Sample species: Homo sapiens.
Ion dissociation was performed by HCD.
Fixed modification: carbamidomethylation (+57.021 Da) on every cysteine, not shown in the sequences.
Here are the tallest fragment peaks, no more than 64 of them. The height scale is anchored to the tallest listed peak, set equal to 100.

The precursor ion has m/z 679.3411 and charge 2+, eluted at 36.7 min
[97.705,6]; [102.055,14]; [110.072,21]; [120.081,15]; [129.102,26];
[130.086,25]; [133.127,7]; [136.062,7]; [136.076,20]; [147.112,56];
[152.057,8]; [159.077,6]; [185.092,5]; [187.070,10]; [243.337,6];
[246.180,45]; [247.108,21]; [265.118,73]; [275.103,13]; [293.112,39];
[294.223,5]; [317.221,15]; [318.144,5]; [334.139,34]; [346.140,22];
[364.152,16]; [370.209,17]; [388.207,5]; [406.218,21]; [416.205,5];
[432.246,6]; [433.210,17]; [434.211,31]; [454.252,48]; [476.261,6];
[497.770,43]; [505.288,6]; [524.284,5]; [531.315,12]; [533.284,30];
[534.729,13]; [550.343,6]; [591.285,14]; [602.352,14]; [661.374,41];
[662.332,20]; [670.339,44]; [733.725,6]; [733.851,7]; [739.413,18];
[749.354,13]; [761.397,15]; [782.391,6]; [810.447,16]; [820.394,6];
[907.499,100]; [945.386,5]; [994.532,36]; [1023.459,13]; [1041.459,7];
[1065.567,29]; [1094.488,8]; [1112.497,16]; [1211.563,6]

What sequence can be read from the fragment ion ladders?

The precursor ion at m/z 679.3411 carries charge 2+, so its neutral mass is 1356.668 Da.

The y-ion series, read from the C-terminus, with a start of 19.018 (water plus a proton):
y1 147.112: +128.094 = K
y2 246.180: +99.068 = V
y3 317.221: +71.041 = A
y4 432.246: +115.025 = D
y5 531.315: +99.069 = V
y6 602.352: +71.037 = A
y7 739.413: +137.061 = H
y8 810.447: +71.034 = A
y9 907.499: +97.052 = P
y10 994.532: +87.033 = S
y11 1065.567: +71.035 = A
Last y -> MH+ (whole peptide): 292.11 = perhaps E + Y (order unknown)

b series, N-terminal end first, starting from the mass of a proton (1.007):
b2 293.112: +292.105 = perhaps E + Y (order unknown)
b3 364.152: +71.040 = A
b ion 1041.459: +677.307 = a gap that this step does not resolve
b ion 1112.497: +71.038 = A
b ion 1211.563: +99.066 = V
From: last b ion; to: whole peptide (MH+ - H2O); difference: 128.10 = K

Reading, N- to C-terminus: [gap 292.105]ASPAHAVDAVK (unresolved stretches are given as masses).

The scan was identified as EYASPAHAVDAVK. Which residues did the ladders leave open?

292.105: EY, 292.106 by calculation
The peptide's calculated mass is 1356.667 Da.

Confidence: confident
Assigned peaks: 102.055 a1, 110.072 imm(H), 129.102 y1-H2O, 130.086 y1-NH3, 136.076 imm(Y), 147.112 y1, 159.077 AS internal, 185.092 SP internal, 187.070 DA internal, 246.180 y2, 265.118 a2, 275.103 b2-H2O, 293.112 b2, 317.221 y3, 346.140 b3-H2O, 364.152 b3, 370.209 y7 2+, 432.246 y4, 454.252 y9 2+, 476.261 PAHAV internal, 497.770 y10 2+, 524.284 y11-H2O 2+, 531.315 y5, 533.284 y11 2+, 591.285 PAHAVD internal, 602.352 y6, 670.339 parent-H2O 2+, 739.413 y7, 810.447 y8, 907.499 y9, 994.532 y10, 1023.459 b10-H2O, 1041.459 b10, 1065.567 y11, 1094.488 b11-H2O, 1112.497 b11, 1211.563 b12